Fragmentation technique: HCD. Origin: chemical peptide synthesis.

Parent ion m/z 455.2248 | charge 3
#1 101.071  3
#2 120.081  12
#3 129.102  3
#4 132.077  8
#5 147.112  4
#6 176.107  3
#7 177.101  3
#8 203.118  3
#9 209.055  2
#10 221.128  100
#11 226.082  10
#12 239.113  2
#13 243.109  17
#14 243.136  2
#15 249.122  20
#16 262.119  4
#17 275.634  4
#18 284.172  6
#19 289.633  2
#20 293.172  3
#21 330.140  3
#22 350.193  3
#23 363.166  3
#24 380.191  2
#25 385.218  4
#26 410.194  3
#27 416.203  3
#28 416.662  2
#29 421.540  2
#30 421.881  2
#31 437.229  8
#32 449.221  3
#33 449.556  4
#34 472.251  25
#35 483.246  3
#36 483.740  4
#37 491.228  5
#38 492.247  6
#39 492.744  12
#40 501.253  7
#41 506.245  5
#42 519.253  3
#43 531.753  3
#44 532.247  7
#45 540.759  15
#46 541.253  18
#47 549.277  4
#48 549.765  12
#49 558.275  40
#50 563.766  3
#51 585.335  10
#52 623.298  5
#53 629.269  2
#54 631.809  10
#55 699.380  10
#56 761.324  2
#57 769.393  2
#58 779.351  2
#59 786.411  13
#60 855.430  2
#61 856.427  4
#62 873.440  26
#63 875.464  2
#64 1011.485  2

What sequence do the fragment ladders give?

Precursor m/z 455.2248, charge 3+, neutral mass 1362.653 Da.

Start at 19.018 (water plus a proton) and follow the y series from the C-terminus:
y1 147.112: +128.094 = K
y2 284.172: +137.060 = H
y3 385.218: +101.046 = T
y4 472.251: +87.033 = S
y5 585.335: +113.084 = L/I
y6 699.380: +114.045 = N
y7 786.411: +87.031 = S
y8 873.440: +87.029 = S
The gap from the last y ion to the whole peptide (MH+) is 490.22, which corresponds to an unresolved gap

b ions in order from the N-terminus, measured from a proton (1.007):
b2 249.122: +248.115 = perhaps F + T (order unknown)
b3 363.166: +114.044 = N
b4 491.228: +128.062 = Q

What the steps support is {248.115}NQSSNLSTHK; they leave the rest open. Read L as L or I.

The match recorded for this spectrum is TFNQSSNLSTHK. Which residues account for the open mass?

248.115: TF, 248.116 by calculation
Whole peptide: calculated 1362.653 Da, measured 1362.653.

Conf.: 99%
Interpreted peaks: 147.112 [y1] | 284.172 [y2] | 385.218 [y3] | 472.251 [y4] | 585.335 [y5] | 293.172 [y5^2] | 699.380 [y6] | 350.193 [y6^2] | 786.411 [y7] | 873.440 [y8] | 437.229 [y8^2] | 501.253 [y9^2] | 558.275 [y10^2] | 631.809 [y11^2] | 421.540 [y11^3] | 249.122 [b2] | 363.166 [b3] | 491.228 [b4] | 129.102 [y1-H2O] | 769.393 [y7-NH3] | 855.430 [y8-H2O] | 492.247 [y9-H2O^2] | 492.744 [y9-NH3^2] | 549.277 [y10-H2O^2] | 549.765 [y10-NH3^2] | 623.298 [y11-NH3^2] | 761.324 [b7-H2O] | 221.128 [a2] | 449.221 [p-H2O^3] | 239.113 [internal TH] | 243.109 [internal NQ] | 262.119 [internal FN] | 330.140 [internal NQS] | 101.071 [immonium Q] | 120.081 [immonium F] | 449.556 [p-H2O^3+i]